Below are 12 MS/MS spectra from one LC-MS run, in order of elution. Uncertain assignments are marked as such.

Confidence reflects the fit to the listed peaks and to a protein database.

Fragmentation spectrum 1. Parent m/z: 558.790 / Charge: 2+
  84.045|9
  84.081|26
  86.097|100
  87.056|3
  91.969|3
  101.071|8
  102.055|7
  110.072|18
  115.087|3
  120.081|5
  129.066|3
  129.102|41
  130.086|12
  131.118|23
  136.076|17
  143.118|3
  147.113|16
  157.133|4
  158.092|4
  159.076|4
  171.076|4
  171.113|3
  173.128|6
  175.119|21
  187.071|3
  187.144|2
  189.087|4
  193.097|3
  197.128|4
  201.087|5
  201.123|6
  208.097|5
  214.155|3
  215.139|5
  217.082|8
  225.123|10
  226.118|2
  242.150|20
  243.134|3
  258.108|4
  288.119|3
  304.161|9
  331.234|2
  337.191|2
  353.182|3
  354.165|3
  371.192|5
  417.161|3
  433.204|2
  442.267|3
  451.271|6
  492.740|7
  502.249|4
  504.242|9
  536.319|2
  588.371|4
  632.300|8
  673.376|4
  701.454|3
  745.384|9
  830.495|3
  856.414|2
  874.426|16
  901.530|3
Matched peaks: {"175.119": "y1 +R", "304.161": "y2 +E", "433.204": "y3 +E", "504.242": "y4 +A", "632.300": "y5 +Q", "745.384": "y6 +L", "874.426": "y7 +E", "242.150": "b2 +LQ", "371.192": "b3 +E", "158.092": "y1-NH3", "856.414": "y7-H2O", "492.740": "y8-H2O 2+", "225.123": "b2-NH3", "353.182": "b3-H2O", "354.165": "b3-NH3", "214.155": "a2", "201.087": "int(AE)", "215.139": "int(EL-CO)", "243.134": "int(EL)", "258.108": "int(QE)", "84.045": "imm. E-H2O", "86.097": "imm. L/I", "101.071": "imm. Q", "102.055": "imm. E"}
Putative peptide: LQELQAEER via the M+1 peak
P(correct): 99%
Cleavages seen: 7 of 8

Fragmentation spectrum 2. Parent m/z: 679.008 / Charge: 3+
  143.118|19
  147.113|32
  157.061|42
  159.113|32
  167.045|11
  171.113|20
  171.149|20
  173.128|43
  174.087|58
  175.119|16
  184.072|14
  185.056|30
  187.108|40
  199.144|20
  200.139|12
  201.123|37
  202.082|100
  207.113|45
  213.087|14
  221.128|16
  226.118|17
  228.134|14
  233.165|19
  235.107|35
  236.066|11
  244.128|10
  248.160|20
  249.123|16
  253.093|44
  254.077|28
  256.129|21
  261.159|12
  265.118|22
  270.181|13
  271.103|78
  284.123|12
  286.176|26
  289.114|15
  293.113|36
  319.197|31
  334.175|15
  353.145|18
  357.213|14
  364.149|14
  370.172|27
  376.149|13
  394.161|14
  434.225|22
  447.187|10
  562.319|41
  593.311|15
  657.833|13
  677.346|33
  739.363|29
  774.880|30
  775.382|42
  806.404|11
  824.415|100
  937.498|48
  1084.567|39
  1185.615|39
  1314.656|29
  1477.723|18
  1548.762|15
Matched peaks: none
Putative peptide: none found

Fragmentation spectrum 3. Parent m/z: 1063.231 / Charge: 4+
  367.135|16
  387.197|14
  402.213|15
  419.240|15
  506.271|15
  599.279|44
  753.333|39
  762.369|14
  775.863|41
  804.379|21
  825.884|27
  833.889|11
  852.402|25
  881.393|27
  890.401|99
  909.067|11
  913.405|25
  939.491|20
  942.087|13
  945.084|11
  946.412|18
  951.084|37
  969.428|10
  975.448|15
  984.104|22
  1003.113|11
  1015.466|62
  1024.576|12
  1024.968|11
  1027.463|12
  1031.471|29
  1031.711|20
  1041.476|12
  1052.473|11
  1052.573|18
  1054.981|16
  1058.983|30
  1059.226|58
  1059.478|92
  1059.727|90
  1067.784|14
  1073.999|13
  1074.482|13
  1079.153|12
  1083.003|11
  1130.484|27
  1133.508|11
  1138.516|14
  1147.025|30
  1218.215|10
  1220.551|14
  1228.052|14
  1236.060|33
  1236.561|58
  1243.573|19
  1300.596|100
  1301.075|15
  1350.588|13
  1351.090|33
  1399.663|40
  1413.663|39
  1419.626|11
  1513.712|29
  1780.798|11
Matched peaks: {"419.240": "y3 +PFR", "506.271": "y4 +S", "753.333": "y6 +SC(cam)", "852.402": "y7 +V", "1015.466": "y8 +Y", "1130.484": "y9 +D", "1243.573": "y10 +L", "1300.596": "y11 +G", "1399.663": "y12 +V", "1513.712": "y13 +N", "825.884": "y14 2+ +H", "1236.060": "y21 2+", "1350.588": "y24 2+ +GGD", "946.412": "y25 3+ +H", "387.197": "b3 +ETR", "1413.663": "b13", "775.863": "b14 2+ +H", "804.379": "b15 2+ +G", "890.401": "b17 2+ +GD", "1147.025": "b22 2+", "1220.551": "b23 2+ +F", "951.084": "b26 3+ +C(cam)HN", "984.104": "b27 3+ +V", "1003.113": "b28 3+ +G", "1079.153": "b30 3+ +LD", "1133.508": "b31 3+ +Y", "402.213": "y3-NH3", "881.393": "b17-H2O 2+", "1073.999": "b21-NH3 2+", "1138.516": "b22-NH3 2+", "1058.983": "p-NH3 4+", "367.135": "int(HGGD)", "1059.226": "p-NH3 4+ isotope", "1059.478": "p-NH3 4+ 2nd isotope", "1059.727": "p-NH3 4+ 3rd isotope", "1236.561": "y21 2+ isotope", "1351.090": "y24 2+ isotope"}
Putative peptide: ETRP(ox)NLGLGIC(cam)GEHGGDPTSVEFC(cam)HNVGLDYVSC(cam)SPFR
P(correct): 30%

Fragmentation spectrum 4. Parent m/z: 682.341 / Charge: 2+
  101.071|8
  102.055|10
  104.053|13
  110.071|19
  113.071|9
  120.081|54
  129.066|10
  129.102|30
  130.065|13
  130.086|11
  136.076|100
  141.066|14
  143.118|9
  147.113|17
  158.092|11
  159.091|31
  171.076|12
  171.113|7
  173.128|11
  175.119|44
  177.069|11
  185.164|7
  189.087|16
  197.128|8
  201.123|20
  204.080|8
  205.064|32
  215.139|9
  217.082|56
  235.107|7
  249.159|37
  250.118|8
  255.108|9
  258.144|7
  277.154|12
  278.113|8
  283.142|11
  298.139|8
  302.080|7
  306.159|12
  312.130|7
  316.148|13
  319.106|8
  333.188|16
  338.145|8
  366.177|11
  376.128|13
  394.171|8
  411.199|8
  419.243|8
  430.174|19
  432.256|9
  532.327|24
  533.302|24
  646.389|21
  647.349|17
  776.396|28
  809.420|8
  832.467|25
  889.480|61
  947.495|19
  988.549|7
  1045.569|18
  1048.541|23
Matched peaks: {"147.113": "y1 +K", "809.420": "y6", "277.154": "b2 +IY", "129.102": "y1-H2O", "130.086": "y1-NH3", "258.144": "y2-H2O", "249.159": "a2", "102.055": "imm. E", "120.081": "imm. F", "136.076": "imm. Y", "159.091": "imm. W"}
Putative peptide: IYNYWSFIEK via the M+1 peak
P(correct): 45%

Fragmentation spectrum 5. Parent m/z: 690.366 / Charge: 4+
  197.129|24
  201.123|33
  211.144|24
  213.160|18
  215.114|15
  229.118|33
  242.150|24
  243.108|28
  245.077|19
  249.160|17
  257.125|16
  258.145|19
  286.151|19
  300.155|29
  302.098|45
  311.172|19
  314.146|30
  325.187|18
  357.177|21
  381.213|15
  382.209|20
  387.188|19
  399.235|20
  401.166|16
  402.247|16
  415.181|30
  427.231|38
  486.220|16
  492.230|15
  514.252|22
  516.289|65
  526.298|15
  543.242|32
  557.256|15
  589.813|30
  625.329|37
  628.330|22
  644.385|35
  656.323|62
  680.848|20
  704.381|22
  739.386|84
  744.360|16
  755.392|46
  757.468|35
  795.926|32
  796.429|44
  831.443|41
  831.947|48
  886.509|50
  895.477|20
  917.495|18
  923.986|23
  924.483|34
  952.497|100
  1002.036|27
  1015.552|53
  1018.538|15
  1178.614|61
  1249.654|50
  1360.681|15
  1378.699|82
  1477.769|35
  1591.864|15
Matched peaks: {"402.247": "y3 +QVR", "516.289": "y4 +N", "644.385": "y5 +K", "757.468": "y6 +L", "886.509": "y7 +E", "1015.552": "y8 +E", "1178.614": "y9 +Y", "589.813": "y9 2+", "1249.654": "y10 +A", "625.329": "y10 2+", "1378.699": "y11 +E", "1477.769": "y12 +V", "739.386": "y12 2+", "795.926": "y13 2+ +L", "831.443": "y14 2+ +A", "895.477": "y16 2+ +GA", "923.986": "y17 2+ +G", "952.497": "y18 2+ +G", "1002.036": "y19 2+ +V", "242.150": "b3 +AAV", "357.177": "b4 +D", "486.220": "b5 +E", "543.242": "b6 +G", "656.323": "b7 +I", "755.392": "b8 +V", "1360.681": "y11-H2O", "680.848": "y11-H2O 2+", "628.330": "a7", "201.123": "int(VE-CO)", "213.160": "int(IV)", "215.114": "int(NQ-CO)", "229.118": "int(VE)", "243.108": "int(NQ)", "245.077": "int(DE)", "257.125": "int(GGAA)", "300.155": "int(EGI)", "302.098": "int(DEG)", "401.166": "int(VDEG)", "415.181": "int(AVDE)", "796.429": "y13 2+ isotope", "831.947": "y14 2+ isotope", "924.483": "y17 2+ isotope"}
Putative peptide: AAVDEGIVVGGGAALVEAYEELKNQVR via the M+1 peak
P(correct): 99%
Cleavages seen: 21 of 26

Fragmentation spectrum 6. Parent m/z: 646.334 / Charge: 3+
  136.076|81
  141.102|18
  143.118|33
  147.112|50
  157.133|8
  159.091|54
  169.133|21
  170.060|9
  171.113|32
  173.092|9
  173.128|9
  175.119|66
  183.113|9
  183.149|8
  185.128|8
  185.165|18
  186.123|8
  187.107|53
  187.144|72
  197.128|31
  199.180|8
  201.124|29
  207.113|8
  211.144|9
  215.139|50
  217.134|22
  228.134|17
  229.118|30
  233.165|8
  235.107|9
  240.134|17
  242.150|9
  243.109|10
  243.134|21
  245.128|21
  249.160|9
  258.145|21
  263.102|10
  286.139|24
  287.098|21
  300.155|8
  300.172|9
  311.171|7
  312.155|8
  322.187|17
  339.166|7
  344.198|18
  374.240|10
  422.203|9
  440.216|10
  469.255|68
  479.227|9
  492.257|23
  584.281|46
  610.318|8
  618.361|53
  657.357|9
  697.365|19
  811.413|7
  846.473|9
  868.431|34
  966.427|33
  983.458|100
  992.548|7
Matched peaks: {"175.119": "y1 +R", "322.187": "y2 +F", "469.255": "y3 +F", "584.281": "y4 +D", "697.365": "y5 +L", "811.413": "y6 +N", "868.431": "y7 +G", "983.458": "y8 +N(deam)", "215.139": "b2 +TL", "966.427": "y8-NH3", "197.128": "b2-H2O", "440.216": "b5-NH3", "610.318": "b7-NH3", "187.144": "a2", "228.134": "int(GLG)", "243.109": "int(ANG)", "286.139": "int(GID)", "287.098": "int(N(deam)GN)"}
Putative peptide: TLANGLGIDVN(deam)GNLDFFR
P(correct): 90%
Cleavages seen: 9 of 17

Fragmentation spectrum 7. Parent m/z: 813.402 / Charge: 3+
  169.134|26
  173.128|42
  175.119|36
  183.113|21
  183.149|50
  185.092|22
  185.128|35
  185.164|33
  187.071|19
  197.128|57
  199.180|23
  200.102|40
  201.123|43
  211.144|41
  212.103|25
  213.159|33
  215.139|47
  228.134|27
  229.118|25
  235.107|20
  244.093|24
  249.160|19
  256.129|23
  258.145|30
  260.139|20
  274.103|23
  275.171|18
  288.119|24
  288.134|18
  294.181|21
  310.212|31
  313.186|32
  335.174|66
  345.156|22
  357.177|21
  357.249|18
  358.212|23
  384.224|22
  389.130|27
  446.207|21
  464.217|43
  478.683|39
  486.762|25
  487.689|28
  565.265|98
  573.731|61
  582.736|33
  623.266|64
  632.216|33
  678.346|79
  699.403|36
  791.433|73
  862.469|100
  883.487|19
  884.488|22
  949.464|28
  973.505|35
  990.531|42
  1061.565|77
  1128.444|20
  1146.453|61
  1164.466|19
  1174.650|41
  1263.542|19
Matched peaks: {"275.171": "y2 +QK", "699.403": "y6", "288.134": "b2 +TW", "345.156": "b3 +G", "258.145": "y2-NH3", "260.139": "a2"}
Putative peptide: TWGVPIPIFYC(cam)EDGTPVIDQK via the M+3 peak
P(correct): 70%

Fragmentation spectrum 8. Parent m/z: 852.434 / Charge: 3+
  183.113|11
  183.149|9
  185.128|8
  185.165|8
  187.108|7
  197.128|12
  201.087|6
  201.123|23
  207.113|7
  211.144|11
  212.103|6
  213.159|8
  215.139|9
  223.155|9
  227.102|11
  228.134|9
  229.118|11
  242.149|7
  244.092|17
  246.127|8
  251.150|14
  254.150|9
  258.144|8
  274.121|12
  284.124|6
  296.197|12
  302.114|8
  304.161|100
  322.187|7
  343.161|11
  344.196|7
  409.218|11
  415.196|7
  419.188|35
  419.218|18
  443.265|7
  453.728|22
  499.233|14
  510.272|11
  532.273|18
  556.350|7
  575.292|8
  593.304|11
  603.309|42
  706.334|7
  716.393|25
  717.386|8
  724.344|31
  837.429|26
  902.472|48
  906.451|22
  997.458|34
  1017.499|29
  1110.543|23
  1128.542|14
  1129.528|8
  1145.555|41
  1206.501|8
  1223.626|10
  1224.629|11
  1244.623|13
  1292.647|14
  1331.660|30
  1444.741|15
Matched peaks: {"1206.501": "y10", "211.144": "b2 +IP", "556.350": "b5 +VFV", "258.144": "y2-NH3", "183.149": "a2"}
Putative peptide: IPVFVPEGSILPVGPEMEWSDQK via the M+1 peak
P(correct): 40%

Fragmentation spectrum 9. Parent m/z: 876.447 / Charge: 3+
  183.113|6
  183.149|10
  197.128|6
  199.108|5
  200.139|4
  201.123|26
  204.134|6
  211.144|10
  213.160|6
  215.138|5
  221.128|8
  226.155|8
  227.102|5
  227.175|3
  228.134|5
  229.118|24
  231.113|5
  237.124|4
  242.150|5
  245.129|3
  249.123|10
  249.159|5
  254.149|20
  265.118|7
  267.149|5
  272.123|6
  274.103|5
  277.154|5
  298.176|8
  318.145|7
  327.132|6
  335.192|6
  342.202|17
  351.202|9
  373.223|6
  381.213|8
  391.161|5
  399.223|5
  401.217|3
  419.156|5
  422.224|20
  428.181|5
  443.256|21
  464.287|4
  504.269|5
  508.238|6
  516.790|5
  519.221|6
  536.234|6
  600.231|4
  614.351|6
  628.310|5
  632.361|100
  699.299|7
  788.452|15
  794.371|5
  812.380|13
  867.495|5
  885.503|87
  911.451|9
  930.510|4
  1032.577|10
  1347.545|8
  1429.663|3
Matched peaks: {"335.192": "y3 +TSK", "422.224": "y4 +S", "632.361": "y6 +PL", "788.452": "y8 +GV", "885.503": "y9 +P", "443.256": "y9 2+", "1032.577": "y10 +F", "516.790": "y10 2+", "272.123": "b3 +VGD", "536.234": "b5 +TY", "699.299": "b6 +Y", "812.380": "b7 +L", "911.451": "b8 +V", "614.351": "y6-H2O", "867.495": "y9-H2O", "794.371": "b7-H2O", "1429.663": "b13-H2O", "508.238": "a5", "183.113": "int(LS-H2O)", "183.149": "int(PL-CO)", "197.128": "int(VP)", "201.123": "int(LS)", "211.144": "int(PL)", "213.160": "int(LV)", "221.128": "int(FT-CO)", "231.113": "int(FT-H2O)", "237.124": "int(TY-CO)", "245.129": "int(FP)", "249.123": "int(FT)", "249.159": "int(YL-CO)", "254.149": "int(PGV)", "265.118": "int(TY)", "274.103": "int(GDT)", "277.154": "int(YL)", "298.176": "int(PLS)", "327.132": "int(YY)", "351.202": "int(PGVP)", "399.223": "int(PLST)", "401.217": "int(FPGV)", "428.181": "int(TYY)", "464.287": "int(PGVPL)"}
Putative peptide: VGDTYYLVNSSFTFFPGVPLSTSK via the M+1 peak
P(correct): 90%
Cleavages seen: 11 of 23

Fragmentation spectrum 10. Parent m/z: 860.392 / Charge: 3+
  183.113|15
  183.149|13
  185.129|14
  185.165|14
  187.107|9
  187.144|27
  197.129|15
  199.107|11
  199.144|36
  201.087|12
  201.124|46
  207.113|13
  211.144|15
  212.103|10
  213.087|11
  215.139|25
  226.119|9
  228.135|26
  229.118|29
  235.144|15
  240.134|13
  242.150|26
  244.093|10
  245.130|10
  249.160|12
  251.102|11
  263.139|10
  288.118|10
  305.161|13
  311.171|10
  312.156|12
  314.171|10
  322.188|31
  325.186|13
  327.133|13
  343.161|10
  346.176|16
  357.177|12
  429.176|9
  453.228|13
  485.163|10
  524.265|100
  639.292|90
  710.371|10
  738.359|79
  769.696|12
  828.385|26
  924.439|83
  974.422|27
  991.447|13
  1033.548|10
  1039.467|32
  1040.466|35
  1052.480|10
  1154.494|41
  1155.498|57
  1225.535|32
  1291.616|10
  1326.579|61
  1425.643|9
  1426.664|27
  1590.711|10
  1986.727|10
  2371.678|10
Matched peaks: {"322.188": "y2 +FR", "453.228": "y3 +M", "524.265": "y4 +A", "639.292": "y5 +D", "738.359": "y6 +V", "924.439": "y7 +W", "1039.467": "y8 +D", "1225.535": "y10 +AD", "1326.579": "y11 +T", "199.144": "b2 +VV", "828.385": "b8", "991.447": "b9 +Y", "305.161": "y2-NH3", "974.422": "b9-NH3", "183.113": "int(VT-H2O)", "187.107": "int(VS)", "201.124": "int(VT)", "235.144": "int(YV-CO)", "263.139": "int(YV)", "288.118": "int(TAD)", "327.133": "int(YY)", "429.176": "int(N(deam)GQQ)", "1040.466": "y8 isotope"}
Putative peptide: VVSNN(deam)GQQYYVTADDWVDAMFR
P(correct): 75%
Close rivals: VVSN(deam)NGQQYYVTADDWVDAMFR, probability 15%
Positional isomers that this scan does not fully resolve.

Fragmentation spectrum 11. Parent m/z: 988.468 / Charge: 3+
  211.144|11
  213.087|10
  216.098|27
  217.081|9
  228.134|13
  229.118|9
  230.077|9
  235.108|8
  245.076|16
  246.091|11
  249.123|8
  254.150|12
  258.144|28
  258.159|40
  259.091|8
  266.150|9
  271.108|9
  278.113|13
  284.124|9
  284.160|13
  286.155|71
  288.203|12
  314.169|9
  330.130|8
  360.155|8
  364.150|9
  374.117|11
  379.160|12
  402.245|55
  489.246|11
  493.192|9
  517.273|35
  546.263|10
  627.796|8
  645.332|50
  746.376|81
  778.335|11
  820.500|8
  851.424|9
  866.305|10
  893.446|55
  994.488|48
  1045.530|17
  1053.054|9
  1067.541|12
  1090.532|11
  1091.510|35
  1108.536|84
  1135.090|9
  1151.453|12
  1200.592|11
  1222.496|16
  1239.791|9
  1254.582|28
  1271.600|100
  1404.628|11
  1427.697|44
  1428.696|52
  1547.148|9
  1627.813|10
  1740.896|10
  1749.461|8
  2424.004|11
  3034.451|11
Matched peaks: {"288.203": "y2 +LR", "402.245": "y3 +N", "517.273": "y4 +D", "645.332": "y5 +Q", "746.376": "y6 +T", "893.446": "y7 +F", "994.488": "y8 +T", "1108.536": "y9 +N", "1271.600": "y10 +Y", "1427.697": "y12 +GV", "1627.813": "y14 +SL", "1740.896": "y15 +L", "286.155": "b2 +VW", "778.335": "b6", "1151.453": "b9 +DEE", "1222.496": "b10 +A", "314.169": "y5-H2O 2+", "489.246": "y8-NH3 2+", "1090.532": "y9-H2O", "1091.510": "y9-NH3", "546.263": "y9-NH3 2+", "1254.582": "y10-NH3", "627.796": "y10-NH3 2+", "258.159": "a2", "216.098": "int(NT)", "217.081": "int(TD)", "228.134": "int(NL)", "230.077": "int(DN)", "245.076": "int(ED)", "249.123": "int(TF)", "258.144": "int(SLG)", "259.091": "int(EE)", "278.113": "int(YN)", "330.130": "int(EEA)", "364.150": "int(TDF)", "374.117": "int(EDE)", "379.160": "int(YNT)", "493.192": "int(TDFE)", "1428.696": "y12 isotope"}
Putative peptide: VWTDFEDEEALSLGVYNTFTQDNLR via the M+1 peak
P(correct): 99%
Cleavages seen: 15 of 24

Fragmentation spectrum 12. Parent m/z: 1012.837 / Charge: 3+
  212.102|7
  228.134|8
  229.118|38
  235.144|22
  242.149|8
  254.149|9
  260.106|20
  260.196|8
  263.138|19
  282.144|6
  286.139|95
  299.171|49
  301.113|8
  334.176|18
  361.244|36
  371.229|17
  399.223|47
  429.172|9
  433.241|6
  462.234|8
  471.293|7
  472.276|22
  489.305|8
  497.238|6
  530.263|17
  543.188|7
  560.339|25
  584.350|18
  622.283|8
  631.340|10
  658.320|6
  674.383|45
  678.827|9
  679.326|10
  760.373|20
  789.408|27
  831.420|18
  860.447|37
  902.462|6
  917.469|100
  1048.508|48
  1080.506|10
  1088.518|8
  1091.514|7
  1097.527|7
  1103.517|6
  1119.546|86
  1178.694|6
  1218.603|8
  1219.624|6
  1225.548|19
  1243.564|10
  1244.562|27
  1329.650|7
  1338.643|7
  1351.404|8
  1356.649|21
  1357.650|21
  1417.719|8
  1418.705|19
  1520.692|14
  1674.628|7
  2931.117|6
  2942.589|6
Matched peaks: {"260.196": "y2 +LK", "361.244": "y3 +T", "489.305": "y4 +Q", "560.339": "y5 +A", "674.383": "y6 +N", "789.408": "y7 +D", "860.447": "y8 +A", "917.469": "y9 +G", "1048.508": "y10 +M", "1119.546": "y11 +A", "1218.603": "y12 +V", "1417.719": "y14 +AQ", "229.118": "b2 +DL", "286.139": "b3 +G", "399.223": "b4 +L", "530.263": "b5 +M", "658.320": "b6 +Q", "1080.506": "b10", "1243.564": "b11 +Y", "1356.649": "b12 +I", "471.293": "y4-H2O", "472.276": "y4-NH3", "1329.650": "y13-NH3", "831.420": "y16-H2O 2+", "1225.548": "b11-H2O", "1338.643": "b12-H2O", "371.229": "a4", "228.134": "int(QV)", "235.144": "int(YV-CO)", "260.106": "int(MQ)", "263.138": "int(YV)", "299.171": "int(VAQ)", "301.113": "int(ADN)", "334.176": "int(GYI)", "429.172": "int(DNAQ)", "462.234": "int(YVAQ)", "497.238": "int(YGYI)", "1244.562": "b11 isotope", "1357.650": "b12 isotope"}
Putative peptide: DLGLMQTTYGYIYVAQVAMGADNAQTLK via the M+1 peak
P(correct): 95%
Cleavages seen: 20 of 27

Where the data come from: enzyme=trypsin. The spectra come from Q Exactive, and fragmentation was by HCD.